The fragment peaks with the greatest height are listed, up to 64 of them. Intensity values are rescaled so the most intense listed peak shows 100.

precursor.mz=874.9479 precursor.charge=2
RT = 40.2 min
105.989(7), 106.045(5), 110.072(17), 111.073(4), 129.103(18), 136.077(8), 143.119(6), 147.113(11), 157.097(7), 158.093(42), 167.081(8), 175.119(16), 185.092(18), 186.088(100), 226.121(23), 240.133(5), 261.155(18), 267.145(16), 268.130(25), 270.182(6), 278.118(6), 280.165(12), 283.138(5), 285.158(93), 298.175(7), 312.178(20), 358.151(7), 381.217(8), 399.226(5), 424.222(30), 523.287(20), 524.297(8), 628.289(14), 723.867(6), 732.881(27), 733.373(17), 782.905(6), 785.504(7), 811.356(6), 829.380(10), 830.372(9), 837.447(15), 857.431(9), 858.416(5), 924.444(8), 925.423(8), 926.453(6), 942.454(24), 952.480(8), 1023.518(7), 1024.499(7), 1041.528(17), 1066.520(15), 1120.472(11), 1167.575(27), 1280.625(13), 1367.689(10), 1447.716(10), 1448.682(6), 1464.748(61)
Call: NAVPSLTNDSNIVYNK [99%]
Modifications: none | Molecular formula: C75H121N21O27 | Explained intensity: 65% | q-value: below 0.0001 | Source protein: Mitochondrial glycine transporter (HEM25, Q07534) | Species: Saccharomyces cerevisiae
Annotated peaks: 129.103 -> y1-H2O, 136.077 -> imm Y, 147.113 -> y1, 157.097 -> internal PS-CO, 158.093 -> a2, 167.081 -> internal PS-H2O, 185.092 -> internal PS, 186.088 -> b2, 261.155 -> y2, 267.145 -> b3-H2O, 268.130 -> b3-NH3, 280.165 -> internal PSL-H2O, 285.158 -> b3, 298.175 -> internal PSL, 399.226 -> internal PSLT, 424.222 -> y3, 523.287 -> y4, 723.867 -> y13-H2O++, 732.881 -> y13++, 837.447 -> y7, 952.480 -> y8, 1066.520 -> y9, 1167.575 -> y10, 1367.689 -> y12, 1447.716 -> y13-NH3, 1464.748 -> y13

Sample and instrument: The sample comes from Saccharomyces cerevisiae. Recorded for this sample: material: mitochondria; genotype: fmp40 deletion; method: Orbitrap Exploris 480, DDA positive mode. Protease for the digest: trypsin. Peptide fragmentation: HCD.